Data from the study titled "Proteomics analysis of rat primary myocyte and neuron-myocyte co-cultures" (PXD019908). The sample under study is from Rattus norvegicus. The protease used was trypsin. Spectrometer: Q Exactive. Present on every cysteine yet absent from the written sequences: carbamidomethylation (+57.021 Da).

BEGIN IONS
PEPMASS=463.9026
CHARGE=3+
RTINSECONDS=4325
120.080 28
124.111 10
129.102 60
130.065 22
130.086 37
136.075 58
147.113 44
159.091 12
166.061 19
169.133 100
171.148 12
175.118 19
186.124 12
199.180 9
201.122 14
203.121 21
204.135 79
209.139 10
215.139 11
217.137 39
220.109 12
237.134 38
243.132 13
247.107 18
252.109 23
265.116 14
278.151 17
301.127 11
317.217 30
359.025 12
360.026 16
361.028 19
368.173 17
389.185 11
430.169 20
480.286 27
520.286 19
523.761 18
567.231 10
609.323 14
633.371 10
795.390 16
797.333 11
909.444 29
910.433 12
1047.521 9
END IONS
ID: LMVHNWEYLGK (99%)
Mods: none
Formula: C65H96N16O16S
Calculated mass: 1388.6911 Da
Mass error: -3.7 ppm
Share of listed intensity explained: 50%
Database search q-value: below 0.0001
Protein match: V-type proton ATPase subunit H (Atp6v1h, A0A0G2K9J2)
Protein positions: 459-469
Organism: Rattus norvegicus
Order not fixed by the main ion series: L1-V3
Ion assignments:
129.102,y1-H2O
130.086,y1-NH3
136.075,immonium Y
147.113,y1
159.091,immonium W
186.124,y2-H2O
204.135,y2
217.137,a2
317.217,y3
368.173,int MVH
430.169,int NWE
480.286,y4
523.761,y8++
567.231,int HNWE
609.323,y5
795.390,y6
909.444,y7
910.433,b7